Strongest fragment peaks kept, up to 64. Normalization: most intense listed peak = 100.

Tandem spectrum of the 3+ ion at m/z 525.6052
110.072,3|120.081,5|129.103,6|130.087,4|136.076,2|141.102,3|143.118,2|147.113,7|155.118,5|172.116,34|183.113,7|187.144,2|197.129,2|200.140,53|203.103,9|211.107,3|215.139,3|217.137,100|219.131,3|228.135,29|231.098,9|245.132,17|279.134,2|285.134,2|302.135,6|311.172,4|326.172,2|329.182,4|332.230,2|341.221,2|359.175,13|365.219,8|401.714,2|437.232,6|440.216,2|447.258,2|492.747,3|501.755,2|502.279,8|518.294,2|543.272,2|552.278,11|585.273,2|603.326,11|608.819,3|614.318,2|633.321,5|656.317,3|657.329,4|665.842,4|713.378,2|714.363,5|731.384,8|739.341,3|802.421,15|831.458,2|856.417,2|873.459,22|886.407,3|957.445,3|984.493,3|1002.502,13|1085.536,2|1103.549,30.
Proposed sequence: MINITEAAQTHFAK
Chance of being right: 99%
Molecular formula: C69H111N19O21S; Calculated mass: 1573.7923 Da; Error: +1.0 ppm; Backbone bonds with an ion: 11 of 13; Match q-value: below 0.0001; Neutral mass: 1573.794 Da
Ions assigned: immonium H 110.072, immonium F 120.081, y1-H2O 129.103, y1-NH3 130.087, y1 147.113, y3++ 183.113, int IT-CO 187.144, int IT-H2O 197.129, y2-H2O 200.140, int TE-CO 203.103, int IT 215.139, a2 217.137, int IN 228.135, int TE 231.098, b2 245.132, int HF 285.134, int TEA 302.135, int NIT-H2O 311.172, int NIT 329.182, int INI 341.221, b3 359.175, y3 365.219, y7++ 401.714, y8++ 437.232, y9-H2O++ 492.747, y9++ 501.755, y4 502.279, y10-H2O++ 543.272, y10++ 552.278, y5 603.326, y11++ 608.819, y12-NH3++ 657.329, y12++ 665.842, y6-H2O 713.378, y6-NH3 714.363, y6 731.384, y7 802.421, y8 873.459, y9-H2O 984.493, y9 1002.502, y10-H2O 1085.536, y10 1103.549

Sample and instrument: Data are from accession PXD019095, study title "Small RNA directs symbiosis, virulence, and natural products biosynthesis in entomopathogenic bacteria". The analysed material came from Photorhabdus laumondii. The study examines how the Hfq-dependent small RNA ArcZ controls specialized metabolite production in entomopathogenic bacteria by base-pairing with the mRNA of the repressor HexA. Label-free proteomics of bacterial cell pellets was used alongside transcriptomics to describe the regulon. Protein digestion was performed with trypsin. Instrument | Q Exactive.